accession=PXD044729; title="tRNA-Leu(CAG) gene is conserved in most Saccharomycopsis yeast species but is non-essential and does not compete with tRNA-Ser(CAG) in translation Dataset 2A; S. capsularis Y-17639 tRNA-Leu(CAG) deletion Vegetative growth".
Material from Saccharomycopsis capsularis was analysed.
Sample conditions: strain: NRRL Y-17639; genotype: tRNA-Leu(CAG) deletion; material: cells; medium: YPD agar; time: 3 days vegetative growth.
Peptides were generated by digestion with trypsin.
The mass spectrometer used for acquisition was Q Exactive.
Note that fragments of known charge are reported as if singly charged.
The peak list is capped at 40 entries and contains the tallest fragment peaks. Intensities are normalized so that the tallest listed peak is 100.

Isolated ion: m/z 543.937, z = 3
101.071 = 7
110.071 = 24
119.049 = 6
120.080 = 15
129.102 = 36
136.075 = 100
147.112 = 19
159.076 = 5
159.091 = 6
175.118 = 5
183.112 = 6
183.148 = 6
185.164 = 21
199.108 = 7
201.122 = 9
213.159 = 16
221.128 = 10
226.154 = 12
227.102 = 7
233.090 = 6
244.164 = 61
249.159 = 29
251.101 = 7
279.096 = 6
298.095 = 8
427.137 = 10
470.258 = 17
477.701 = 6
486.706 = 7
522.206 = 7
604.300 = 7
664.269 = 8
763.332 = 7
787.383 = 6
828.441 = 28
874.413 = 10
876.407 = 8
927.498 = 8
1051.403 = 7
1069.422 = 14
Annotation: no ion series assigned
Call: no peptide assigned
Observed mass: 1628.789 Da